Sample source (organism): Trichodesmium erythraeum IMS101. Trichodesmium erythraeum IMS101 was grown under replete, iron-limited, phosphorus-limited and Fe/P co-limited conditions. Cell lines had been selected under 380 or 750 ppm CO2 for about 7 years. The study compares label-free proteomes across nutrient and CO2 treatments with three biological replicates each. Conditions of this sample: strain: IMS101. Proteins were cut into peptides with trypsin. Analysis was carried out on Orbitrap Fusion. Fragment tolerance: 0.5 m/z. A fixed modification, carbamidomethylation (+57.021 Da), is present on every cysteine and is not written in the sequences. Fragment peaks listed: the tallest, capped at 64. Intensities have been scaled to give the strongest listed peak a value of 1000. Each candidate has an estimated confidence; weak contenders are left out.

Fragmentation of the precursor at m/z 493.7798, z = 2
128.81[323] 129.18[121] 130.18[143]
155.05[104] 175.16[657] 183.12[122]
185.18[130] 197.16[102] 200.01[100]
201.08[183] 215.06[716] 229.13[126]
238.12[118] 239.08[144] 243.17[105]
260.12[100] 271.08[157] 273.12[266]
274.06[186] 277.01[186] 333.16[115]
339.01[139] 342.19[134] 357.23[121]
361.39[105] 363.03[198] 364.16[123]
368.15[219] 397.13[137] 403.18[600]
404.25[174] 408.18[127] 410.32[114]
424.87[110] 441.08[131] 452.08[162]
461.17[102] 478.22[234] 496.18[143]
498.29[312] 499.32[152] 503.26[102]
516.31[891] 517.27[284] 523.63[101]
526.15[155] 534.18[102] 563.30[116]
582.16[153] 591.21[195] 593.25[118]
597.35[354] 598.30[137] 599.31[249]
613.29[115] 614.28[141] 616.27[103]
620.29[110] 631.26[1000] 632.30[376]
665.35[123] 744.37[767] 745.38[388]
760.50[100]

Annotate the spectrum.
{"175.16": "y1 +R", "403.18": "y3 +LD", "516.31": "y4 +I", "631.26": "y5 +D", "744.37": "y6 +L", "243.17": "b2 +EI", "273.12": "y2-NH3", "613.29": "y5-H2O", "614.28": "y5-NH3", "215.06": "a2", "404.25": "y3 isotope", "517.27": "y4 isotope", "632.30": "y5 isotope", "745.38": "y6 isotope"}

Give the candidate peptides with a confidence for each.
EILDILDR [99%]